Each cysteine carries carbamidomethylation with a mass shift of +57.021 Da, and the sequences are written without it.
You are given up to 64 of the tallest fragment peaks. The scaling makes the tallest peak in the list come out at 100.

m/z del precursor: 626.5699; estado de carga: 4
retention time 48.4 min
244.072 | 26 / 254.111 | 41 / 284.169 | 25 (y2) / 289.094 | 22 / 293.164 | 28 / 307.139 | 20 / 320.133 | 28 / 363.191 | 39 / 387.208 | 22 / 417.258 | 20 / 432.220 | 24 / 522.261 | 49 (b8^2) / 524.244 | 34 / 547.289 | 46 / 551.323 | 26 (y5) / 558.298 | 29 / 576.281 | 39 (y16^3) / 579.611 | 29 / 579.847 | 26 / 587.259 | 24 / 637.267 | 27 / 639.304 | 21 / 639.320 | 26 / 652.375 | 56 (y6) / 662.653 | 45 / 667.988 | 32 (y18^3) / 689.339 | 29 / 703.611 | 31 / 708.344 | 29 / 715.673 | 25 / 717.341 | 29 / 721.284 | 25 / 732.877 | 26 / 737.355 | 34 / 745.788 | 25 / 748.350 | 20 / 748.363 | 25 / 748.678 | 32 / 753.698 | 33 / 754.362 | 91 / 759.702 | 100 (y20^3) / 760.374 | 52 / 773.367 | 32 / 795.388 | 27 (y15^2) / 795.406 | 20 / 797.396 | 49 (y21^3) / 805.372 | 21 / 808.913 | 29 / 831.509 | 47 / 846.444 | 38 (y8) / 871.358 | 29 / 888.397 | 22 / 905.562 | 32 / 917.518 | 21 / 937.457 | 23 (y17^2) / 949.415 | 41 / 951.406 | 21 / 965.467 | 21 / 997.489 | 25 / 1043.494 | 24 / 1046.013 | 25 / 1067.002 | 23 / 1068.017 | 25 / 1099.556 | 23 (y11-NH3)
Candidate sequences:
* IIQFQFHEALCQAAGHTGPLHK: firm
Elemental formula: C113H171N33O30S
Calculated monoisotopic mass: 2502.2590 Da
Precursor error: -3.4 ppm
Explained intensity: 24%
Backbone bonds with an ion: 11 of 21
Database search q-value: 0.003
Organism: Homo sapiens
Neutral mass: 2502.250 Da
Specificity: one end was not made by the enzyme
Stretches of unproven order: Q3-F4, A9-A14, G15-H16, G18-L20, H21-K22

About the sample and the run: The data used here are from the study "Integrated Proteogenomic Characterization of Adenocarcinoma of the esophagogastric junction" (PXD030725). Material from Homo sapiens was analysed. Conditions of this sample: material: esophagogastric junction tissue. The peptides come from proteins digested with trypsin. Acquisition instrument: autoflex.